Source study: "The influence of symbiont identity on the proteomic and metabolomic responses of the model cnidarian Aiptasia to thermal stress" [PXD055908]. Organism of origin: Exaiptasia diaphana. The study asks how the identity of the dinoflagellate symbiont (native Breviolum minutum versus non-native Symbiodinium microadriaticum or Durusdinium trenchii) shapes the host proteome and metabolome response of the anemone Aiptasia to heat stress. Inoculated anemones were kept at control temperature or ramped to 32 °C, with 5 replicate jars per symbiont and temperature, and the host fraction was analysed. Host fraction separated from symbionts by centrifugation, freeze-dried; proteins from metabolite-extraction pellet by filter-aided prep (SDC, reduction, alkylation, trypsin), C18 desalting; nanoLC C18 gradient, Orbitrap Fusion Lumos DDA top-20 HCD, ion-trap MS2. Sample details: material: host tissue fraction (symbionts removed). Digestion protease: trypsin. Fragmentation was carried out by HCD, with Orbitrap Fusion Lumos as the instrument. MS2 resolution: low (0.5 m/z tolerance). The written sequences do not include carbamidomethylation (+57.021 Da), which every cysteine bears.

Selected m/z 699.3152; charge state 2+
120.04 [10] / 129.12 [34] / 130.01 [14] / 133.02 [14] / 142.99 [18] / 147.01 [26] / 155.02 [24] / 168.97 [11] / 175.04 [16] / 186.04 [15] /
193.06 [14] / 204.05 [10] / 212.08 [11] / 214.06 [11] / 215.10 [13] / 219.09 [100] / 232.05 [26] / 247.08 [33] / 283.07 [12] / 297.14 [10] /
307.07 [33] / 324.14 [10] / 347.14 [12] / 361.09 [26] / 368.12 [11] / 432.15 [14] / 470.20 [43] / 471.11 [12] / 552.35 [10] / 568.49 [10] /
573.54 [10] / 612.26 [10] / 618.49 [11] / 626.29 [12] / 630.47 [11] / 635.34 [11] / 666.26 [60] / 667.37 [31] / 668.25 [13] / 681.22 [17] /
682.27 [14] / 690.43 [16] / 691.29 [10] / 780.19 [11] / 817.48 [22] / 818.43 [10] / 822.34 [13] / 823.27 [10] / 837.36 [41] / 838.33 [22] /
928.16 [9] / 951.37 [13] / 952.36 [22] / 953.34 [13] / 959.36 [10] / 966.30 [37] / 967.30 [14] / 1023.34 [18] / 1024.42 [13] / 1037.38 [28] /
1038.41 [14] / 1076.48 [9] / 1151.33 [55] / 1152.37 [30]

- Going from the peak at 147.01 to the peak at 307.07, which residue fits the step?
  The difference is 160.06, which corresponds to cysteine (C) with carbamidomethylation, residue mass 160.03.

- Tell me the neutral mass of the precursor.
  1396.616 Da. Working: subtract the proton mass 1.00728 from the m/z, then multiply by 2.

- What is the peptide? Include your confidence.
  1. M[+15.9949]VNAEGNPVYCK: 99%

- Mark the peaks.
  120.04 is a_1+ | 129.12 is y_1-H2O+ | 147.01 is y_1+ | 219.09 is a_2+ | 247.08 is b_2+ | 307.07 is y_2+ | 361.09 is b_3+ | 432.15 is b_4+ | 470.20 is y_3+ | 471.11 is y_3+ M+1 | 666.26 is y_5+ | 667.37 is y_5+ M+1 | 690.43 is precursor-H2O++ | 780.19 is y_6+ | 837.36 is y_7+ | 838.33 is y_7+ M+1 | 966.30 is y_8+ | 967.30 is y_8+ M+1 | 1037.38 is y_9+ | 1038.41 is y_9+ M+1 | 1151.33 is y_10+ | 1152.37 is y_10+ M+1

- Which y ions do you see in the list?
  y1, y2, y3, y5, y6, y7, y8, y9 and y10.

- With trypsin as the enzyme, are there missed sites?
  There are none.